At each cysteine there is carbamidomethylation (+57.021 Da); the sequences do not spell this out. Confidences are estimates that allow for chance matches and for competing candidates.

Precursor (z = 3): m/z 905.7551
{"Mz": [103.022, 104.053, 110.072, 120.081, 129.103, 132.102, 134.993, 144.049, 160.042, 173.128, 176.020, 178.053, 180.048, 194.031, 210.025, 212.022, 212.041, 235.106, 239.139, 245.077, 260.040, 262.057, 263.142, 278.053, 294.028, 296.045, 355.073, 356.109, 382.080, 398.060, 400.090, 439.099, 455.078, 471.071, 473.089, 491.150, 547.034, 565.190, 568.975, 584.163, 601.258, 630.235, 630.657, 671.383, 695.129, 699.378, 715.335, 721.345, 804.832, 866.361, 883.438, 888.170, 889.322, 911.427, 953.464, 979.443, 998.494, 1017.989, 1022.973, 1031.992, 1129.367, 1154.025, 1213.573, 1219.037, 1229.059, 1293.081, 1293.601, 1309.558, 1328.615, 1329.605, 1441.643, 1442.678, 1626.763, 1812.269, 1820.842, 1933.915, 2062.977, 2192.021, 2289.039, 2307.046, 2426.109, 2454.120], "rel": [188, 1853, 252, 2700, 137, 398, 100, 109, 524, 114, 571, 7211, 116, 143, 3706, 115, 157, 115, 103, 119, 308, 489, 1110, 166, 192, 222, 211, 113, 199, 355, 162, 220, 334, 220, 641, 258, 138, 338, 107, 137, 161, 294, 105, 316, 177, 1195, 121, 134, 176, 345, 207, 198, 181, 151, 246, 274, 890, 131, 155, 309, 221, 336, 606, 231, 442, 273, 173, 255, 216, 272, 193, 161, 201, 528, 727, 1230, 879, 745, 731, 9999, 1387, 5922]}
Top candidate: EVANARMNADNISTRKYQEDFEN (tentative, 40%)
Peak assignments: 104.053 [imm(M)]; 120.081 [imm(F)]; 245.077 [y2-17]; 1031.992 [b18^2+]; 1154.025 [b20^2+]; 1219.037 [b21-17^2+]; 2062.977 [b18]; 2192.021 [b19]; 2289.039 [b20-18]; 2307.046 [b20]; 2426.109 [a21]; 2454.120 [b21]

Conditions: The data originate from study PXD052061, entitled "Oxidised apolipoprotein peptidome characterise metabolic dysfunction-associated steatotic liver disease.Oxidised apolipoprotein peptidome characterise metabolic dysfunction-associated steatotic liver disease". The sample is from Homo sapiens. The sample: material: serum. The analysis was done without digesting the sample with a protease. MS instrument: Q Exactive.